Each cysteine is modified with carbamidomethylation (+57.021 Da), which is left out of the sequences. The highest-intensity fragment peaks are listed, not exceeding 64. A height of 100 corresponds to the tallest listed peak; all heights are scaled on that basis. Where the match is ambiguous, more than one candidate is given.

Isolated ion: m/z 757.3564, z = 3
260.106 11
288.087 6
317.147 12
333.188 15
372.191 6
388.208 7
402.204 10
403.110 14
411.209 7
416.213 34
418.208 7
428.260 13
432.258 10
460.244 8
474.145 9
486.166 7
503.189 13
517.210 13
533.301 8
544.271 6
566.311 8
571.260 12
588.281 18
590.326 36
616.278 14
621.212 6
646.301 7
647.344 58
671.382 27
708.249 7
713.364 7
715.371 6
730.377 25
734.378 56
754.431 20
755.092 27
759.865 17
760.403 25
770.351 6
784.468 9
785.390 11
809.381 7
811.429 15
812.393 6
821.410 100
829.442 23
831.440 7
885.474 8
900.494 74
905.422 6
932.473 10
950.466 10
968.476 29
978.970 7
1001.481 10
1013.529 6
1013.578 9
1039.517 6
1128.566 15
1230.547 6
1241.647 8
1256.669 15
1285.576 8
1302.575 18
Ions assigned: 333.188 is y3+, 432.258 is y4+, 533.301 is y5+, 590.326 is y6+, 647.344 is y7+, 734.378 is y8+, 821.410 is y9+, 411.209 is y9++, 968.476 is y10+, 1039.517 is y11+, 317.147 is b3+, 416.213 is b4+, 730.377 is b8+, 829.442 is b9+, 1001.481 is b11+, 1302.575 is b14+, 402.204 is y9-H2O++, 950.466 is y10-H2O+, 811.429 is b9-H2O+, 403.110 is internal GDDD
Best candidate: TSQVGSGLVGDDDAFSSGGTVSAR
Match probability: 0.99
Molecular formula: C92H148N28O39; Intensity explained: 48%; Measured neutral mass: 2269.047 Da; Residues the ladder does not order: T1-Q3, G5-L8, G10-D11, S22-R24
Likely interfering peptide: SSVLDNDIGSVGPVR (2+), giving 428.260 is y4+, 671.382 is y7+, 784.468 is y8+, 1128.566 is y11+, 1241.647 is y12+

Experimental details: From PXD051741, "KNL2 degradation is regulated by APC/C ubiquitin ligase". Source species: Arabidopsis thaliana. Sample conditions: extract: IgG bead affinity purification, in-gel tryptic digest. The enzyme used for digestion was trypsin. Mass spectrometer: maXis.